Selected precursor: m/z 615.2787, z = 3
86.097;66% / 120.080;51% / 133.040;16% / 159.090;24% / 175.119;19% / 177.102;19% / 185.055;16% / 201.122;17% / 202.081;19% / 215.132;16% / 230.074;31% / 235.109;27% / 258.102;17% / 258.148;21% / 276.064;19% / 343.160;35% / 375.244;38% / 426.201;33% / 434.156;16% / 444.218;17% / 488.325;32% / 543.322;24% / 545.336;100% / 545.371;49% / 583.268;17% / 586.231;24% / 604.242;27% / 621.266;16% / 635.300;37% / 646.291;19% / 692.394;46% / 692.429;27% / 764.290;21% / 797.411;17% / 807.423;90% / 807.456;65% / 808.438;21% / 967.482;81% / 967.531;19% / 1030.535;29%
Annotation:
- 175.119: y1
- 488.325: y4
- 545.336: y5
- 807.423: y7
- 967.482: y8
- 230.074: b2
- 343.160: b3
- 604.242: b5
- 426.201: b4-H2O
- 586.231: b5-H2O
- 202.081: a2
- 201.122: internal LS
- 276.064: internal C[Carbamidomethyl]D
- 86.097: immonium L/I
- 120.080: immonium F
Potential peptides:
1. NDLTC[Carbamidomethyl]C[Carbamidomethyl]LC[Carbamidomethyl]DFGLSLR, confident, 99%
Molecular formula: C75H122N22O26S3
Monoisotopic mass: 1842.8063 Da
Error: +4.3 ppm
Bonds covered: 8 of 14
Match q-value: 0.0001
Protein match: TGF-beta receptor type-2 (TGFBR2, P37173)
Protein positions: 389-403
Observed mass: 1842.814 Da
Stretches of unproven order: N1-D2, T4-C5, C6-L7, D9-F10, L12-L14

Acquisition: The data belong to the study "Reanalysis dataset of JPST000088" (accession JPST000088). In terms of species, the sample is from Homo sapiens. The protein sample was treated with trypsin for digestion. Instrument used: TripleTOF 5600.